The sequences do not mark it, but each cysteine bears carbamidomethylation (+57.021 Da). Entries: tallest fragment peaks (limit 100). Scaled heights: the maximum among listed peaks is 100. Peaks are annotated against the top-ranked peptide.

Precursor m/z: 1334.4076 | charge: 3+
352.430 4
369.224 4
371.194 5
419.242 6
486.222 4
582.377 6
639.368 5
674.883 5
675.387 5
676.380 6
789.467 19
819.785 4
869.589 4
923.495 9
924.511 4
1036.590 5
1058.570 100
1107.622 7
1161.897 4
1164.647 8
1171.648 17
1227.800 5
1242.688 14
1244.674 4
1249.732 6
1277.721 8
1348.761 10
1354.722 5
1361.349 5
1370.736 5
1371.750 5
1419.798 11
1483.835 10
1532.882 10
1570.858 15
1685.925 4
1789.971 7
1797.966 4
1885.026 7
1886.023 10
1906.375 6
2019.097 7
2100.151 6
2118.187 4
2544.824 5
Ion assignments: 419.242 -> y3 | 676.380 -> y6 | 789.467 -> y7 | 1058.570 -> y10 | 1171.648 -> y11 | 1242.688 -> y12 | 1370.736 -> y13 | 1483.835 -> y14 | 1570.858 -> y15 | 1797.966 -> y17 | 1885.026 -> y18 | 582.377 -> b5 | 923.495 -> b8 | 1036.590 -> b9 | 1107.622 -> b10 | 1164.647 -> b11 | 1277.721 -> b12 | 639.368 -> b12++ | 1348.761 -> b13 | 674.883 -> b13++ | 1419.798 -> b14 | 1532.882 -> b15 | 1789.971 -> b17 | 1886.023 -> b18-NH3 | 2100.151 -> b20-NH3 | 1371.750 -> b26-NH3++ | 1249.732 -> a12 | 371.194 -> int(LQE) | 486.222 -> int(QELD) | 675.387 -> b13++ M+1
Proposed peptide: IAQLRPEDLAGLAALQELDVSNLSLQALPGDLSGLFPR
Certainty: near certain
Precursor error: +9.4 ppm | Bond coverage: 21 of 37 | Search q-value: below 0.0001 | Protein match: Vasorin (VASN, Q6EMK4) | Precursor neutral mass: 4000.201 Da | Residues whose order the peaks leave open: I1-R5, P6-D8, Q16-E17, L18-V20, N22-L23, P29-D31, S33-L35, F36-R38

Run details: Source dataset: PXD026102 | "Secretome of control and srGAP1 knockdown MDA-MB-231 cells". Organism: Homo sapiens. The sample: strain: MDA-MB-231; material: conditioned medium (secretome); health: breast cancer; time: 48 h conditioning. Digestion protease: trypsin. MS/MS acquired on Q Exactive HF.